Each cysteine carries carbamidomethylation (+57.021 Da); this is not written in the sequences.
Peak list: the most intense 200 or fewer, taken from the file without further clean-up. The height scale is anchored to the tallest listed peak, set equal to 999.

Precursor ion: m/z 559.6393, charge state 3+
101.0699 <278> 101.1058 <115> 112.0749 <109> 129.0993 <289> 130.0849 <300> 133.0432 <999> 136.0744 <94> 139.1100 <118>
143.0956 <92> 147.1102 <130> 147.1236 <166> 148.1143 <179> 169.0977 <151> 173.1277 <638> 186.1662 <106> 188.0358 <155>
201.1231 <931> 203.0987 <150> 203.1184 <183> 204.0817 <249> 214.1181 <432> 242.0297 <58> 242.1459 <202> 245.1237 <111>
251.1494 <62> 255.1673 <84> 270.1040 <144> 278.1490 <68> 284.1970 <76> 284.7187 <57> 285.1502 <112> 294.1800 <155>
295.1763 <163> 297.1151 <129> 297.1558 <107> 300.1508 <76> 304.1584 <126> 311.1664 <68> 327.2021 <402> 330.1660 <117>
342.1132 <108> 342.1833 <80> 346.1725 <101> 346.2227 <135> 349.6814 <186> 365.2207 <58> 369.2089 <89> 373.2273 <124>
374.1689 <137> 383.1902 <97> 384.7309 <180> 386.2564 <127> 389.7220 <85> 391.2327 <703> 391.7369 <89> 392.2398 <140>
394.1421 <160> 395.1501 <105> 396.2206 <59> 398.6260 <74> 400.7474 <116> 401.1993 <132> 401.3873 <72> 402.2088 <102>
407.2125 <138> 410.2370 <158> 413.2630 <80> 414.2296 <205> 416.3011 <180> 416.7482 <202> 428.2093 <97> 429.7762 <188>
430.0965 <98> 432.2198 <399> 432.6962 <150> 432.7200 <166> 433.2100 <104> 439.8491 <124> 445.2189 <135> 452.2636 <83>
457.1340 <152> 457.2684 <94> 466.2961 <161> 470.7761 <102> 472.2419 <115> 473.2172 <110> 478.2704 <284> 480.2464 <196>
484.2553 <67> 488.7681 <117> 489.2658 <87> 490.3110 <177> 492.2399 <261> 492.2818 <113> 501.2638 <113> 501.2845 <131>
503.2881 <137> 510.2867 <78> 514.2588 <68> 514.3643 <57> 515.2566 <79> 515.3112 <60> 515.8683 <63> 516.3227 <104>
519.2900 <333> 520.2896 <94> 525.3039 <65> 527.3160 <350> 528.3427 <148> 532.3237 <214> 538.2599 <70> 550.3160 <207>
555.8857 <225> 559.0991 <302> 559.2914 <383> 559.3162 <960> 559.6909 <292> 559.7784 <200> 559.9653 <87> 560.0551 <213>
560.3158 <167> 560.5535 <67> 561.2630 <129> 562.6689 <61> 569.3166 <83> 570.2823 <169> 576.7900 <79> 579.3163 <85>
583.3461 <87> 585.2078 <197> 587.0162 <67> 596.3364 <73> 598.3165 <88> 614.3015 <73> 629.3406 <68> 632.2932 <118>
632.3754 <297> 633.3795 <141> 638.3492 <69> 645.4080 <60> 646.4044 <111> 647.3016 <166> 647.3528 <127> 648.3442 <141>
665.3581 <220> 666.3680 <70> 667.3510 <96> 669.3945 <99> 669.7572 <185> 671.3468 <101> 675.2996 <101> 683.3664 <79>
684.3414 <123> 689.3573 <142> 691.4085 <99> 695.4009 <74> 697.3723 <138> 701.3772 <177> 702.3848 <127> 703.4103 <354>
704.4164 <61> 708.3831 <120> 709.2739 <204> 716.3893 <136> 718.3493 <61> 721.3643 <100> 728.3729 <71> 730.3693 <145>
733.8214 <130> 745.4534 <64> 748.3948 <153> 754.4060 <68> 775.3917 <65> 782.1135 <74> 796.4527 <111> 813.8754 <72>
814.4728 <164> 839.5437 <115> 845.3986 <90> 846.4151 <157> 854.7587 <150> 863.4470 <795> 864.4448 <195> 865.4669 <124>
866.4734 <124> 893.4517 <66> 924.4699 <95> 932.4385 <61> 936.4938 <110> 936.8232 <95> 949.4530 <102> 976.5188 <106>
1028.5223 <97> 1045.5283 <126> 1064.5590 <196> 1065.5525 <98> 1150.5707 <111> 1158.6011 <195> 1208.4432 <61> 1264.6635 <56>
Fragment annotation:
147.1102 y1 +K
294.1800 y2 +F
391.2327 y3 +P
519.2900 y4 +Q
632.3754 y5 +L
703.4103 y6 +A
863.4470 y7 +C
432.2198 y7²⁺
976.5188 y8 +L
488.7681 y8²⁺
1150.5707 y10 +SS
689.3573 y12²⁺ +NI
201.1231 b2 +TV
414.2296 b4 +VN
527.3160 b5 +I
701.3772 b7 +SS
814.4728 b8 +L
1045.5283 b10 +CA
1158.6011 b11 +L
130.0849 y1-NH3
846.4151 y7-NH3
480.2464 y8-NH3²⁺
730.3693 y13-NH3²⁺
396.2206 b4-H2O
510.2867 b5-NH3
596.3364 b6-H2O
683.3664 b7-H2O
684.3414 b7-NH3
796.4527 b8-H2O
1028.5223 b10-NH3
173.1277 a2
327.2021 internal VNI
410.2370 internal ALQP
473.2172 internal CALQ
101.0699 imm. Q
101.1058 imm. K
133.0432 imm. C(cam)
392.2398 y3 M+1
432.7200 y7²⁺ M+1
489.2658 y8²⁺ M+1
520.2896 y4 M+1
633.3795 y5 M+1
702.3848 b7 M+1
704.4164 y6 M+1
864.4448 y7 M+1
Best candidate: TVVNISSLCALQPFK, 99%
Molecular formula: C75H125N19O22S
Calculated monoisotopic mass: 1675.8967 Da
Explained intensity: 35%
Cleavages seen: 12 of 14
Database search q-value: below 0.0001
Observed mass: 1675.896 Da
Order not fixed by the main ion series: T1-V2

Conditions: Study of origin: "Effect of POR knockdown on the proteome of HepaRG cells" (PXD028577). Sample organism: Homo sapiens. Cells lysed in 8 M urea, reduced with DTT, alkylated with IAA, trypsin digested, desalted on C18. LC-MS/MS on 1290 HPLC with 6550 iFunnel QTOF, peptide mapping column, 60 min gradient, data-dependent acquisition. Conditions of this sample: strain: HepaRG; material: differentiated HepaRG cells; genotype: vector control. Enzyme: trypsin. Source instrument: 6550 iFunnel Q-TOF LC/MS.